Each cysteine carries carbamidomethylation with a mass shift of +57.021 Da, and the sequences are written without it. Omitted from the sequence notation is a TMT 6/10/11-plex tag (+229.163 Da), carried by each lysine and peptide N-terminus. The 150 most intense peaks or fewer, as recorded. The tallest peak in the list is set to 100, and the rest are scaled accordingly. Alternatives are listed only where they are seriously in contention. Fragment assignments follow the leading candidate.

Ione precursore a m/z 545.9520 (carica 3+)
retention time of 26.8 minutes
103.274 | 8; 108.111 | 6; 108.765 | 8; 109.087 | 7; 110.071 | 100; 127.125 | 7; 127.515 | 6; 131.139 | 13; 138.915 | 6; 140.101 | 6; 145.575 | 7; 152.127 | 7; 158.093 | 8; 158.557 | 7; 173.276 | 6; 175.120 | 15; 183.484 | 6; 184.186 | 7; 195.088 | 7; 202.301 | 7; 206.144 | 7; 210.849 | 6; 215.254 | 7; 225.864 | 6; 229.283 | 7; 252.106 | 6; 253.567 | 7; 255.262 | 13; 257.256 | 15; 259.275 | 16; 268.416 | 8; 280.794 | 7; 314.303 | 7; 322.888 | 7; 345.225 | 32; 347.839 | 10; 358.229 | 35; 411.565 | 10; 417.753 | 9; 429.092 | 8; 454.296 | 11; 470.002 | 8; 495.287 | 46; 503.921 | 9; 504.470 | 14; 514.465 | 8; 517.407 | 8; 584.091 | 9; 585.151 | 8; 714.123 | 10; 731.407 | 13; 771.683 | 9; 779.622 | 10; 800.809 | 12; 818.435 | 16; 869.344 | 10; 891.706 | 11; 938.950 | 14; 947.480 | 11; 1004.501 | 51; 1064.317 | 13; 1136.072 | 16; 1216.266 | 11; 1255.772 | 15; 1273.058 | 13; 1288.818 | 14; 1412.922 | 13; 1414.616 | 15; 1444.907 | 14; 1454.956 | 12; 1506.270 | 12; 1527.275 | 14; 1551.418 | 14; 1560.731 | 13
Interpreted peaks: 175.12 -> y1 +R, 345.23 -> y3 +AV, 731.41 -> y7, 818.44 -> y8 +S, 947.48 -> y9 +E, 1004.50 -> y10 +G, 358.23 -> b1 +Q, 495.29 -> b2 +H, 158.09 -> y1-NH3, 110.07 -> imm. H, 127.13 -> reporter, 131.14 -> reporter
Likeliest peptide: QHHGESGLTDAVR, probability 99%
Mods: only the fixed ones
Calculated mass: 1634.8328 Da
Precursor error: +0.9 ppm
From protein: Oligoribonuclease (MGAL_10B022539, A0A8B6H775)
Taxon: Mytilus galloprovincialis
Measured neutral mass: 1634.834 Da

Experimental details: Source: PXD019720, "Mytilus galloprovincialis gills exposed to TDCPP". The analysed material came from Mytilus galloprovincialis. Conditions of this sample: run type: fraction series; material: gills; mixed conditions: control, solvent control (acetone) and TDCPP 10 µg/L at 7 and 28 days; extract: high pH reversed-phase peptide fraction; fraction: fraction 6. The sample was digested using trypsin. Acquisition was done on LTQ Orbitrap Elite.